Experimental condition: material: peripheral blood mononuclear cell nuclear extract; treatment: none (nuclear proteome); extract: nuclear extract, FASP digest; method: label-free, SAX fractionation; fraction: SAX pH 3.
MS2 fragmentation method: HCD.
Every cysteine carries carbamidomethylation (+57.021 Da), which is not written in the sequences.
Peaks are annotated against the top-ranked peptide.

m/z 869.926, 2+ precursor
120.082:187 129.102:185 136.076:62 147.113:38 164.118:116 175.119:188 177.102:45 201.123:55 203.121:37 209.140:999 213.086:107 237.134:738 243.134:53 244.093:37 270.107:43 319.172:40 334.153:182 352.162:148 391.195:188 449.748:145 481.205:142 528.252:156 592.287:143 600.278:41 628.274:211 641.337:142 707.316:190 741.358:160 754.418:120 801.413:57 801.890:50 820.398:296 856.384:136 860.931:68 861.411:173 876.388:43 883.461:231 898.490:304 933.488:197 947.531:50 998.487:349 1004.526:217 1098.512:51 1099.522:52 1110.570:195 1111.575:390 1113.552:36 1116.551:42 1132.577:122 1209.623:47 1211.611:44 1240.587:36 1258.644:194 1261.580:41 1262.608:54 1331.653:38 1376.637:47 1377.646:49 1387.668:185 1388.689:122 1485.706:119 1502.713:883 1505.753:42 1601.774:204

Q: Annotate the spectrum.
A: imm F = 120.08 | y1 = 175.12 | a2 = 209.14 | b2 = 237.13 | internal EL = 243.13 | b3-H2O = 334.15 | b3 = 352.16 | y3 = 391.20 | b4 = 481.21 | y4 = 528.25 | a5 = 600.28 | b5 = 628.27 | y5 = 641.34 | b6 = 741.36 | y6 = 754.42 | b7 = 856.38 | p-NH3²⁺ = 861.41 | y7 = 883.46 | y8 = 998.49 | b9 = 1098.51 | b9+i = 1099.52 | y9 = 1111.58 | y10 = 1258.64 | y12 = 1502.71 | y13 = 1601.77

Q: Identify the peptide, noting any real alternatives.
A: HVDEFIDELLHSER - 99%

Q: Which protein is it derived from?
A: Pre-mRNA-splicing factor 38A (PRPF38A, Q8NAV1), residues 143 to 156.